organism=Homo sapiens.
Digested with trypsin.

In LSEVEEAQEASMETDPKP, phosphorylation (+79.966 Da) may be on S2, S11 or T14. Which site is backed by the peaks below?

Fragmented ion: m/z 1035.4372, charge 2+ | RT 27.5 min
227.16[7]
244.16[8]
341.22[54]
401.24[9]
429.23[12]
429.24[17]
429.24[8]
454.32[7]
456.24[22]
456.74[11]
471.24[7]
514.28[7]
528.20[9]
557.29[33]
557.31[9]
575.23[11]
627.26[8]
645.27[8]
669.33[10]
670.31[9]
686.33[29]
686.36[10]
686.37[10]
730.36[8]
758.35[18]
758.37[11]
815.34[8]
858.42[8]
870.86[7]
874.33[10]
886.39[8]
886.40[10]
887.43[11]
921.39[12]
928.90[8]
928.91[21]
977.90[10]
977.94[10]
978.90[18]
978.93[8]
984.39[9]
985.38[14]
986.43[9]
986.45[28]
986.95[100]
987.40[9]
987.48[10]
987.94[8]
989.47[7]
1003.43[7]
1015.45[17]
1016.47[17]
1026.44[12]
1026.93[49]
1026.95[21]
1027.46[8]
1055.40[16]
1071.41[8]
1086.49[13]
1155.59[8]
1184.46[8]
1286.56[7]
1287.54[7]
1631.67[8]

Putting the modification on S11 matches y5 at 557.29 and y6 at 686.33; putting it on T14 does not. b4 at 429.24, b7 at 758.35 and b9 at 1015.45 can be matched with the modification on S11, but not with it on S2. The location is S11: LSEVEEAQEAS[Phospho]METDPKP.

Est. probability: 99%
Interpreted peaks: 244.16 -> y2, 341.22 -> y3, 429.24 -> b4, 456.24 -> y4, 557.29 -> y5, 686.33 -> y6, 730.36 -> a7, 758.35 -> b7, 858.42 -> a8, 870.86 -> y15^2, 886.39 -> y8-H3PO4, 886.40 -> b8, 928.91 -> b17-H3PO4^2, 977.90 -> b17^2, 978.90 -> y17^2, 984.39 -> y8, 986.45 -> prec-H3PO4^2, 1015.45 -> b9, 1026.44 -> prec-H2O^2, 1026.93 -> prec-NH3^2, 1026.95 -> prec-H2O^2 13C, 1055.40 -> y9, 1086.49 -> b10, 1184.46 -> y10, 1286.56 -> b12-H3PO4, 1631.67 -> b15-H3PO4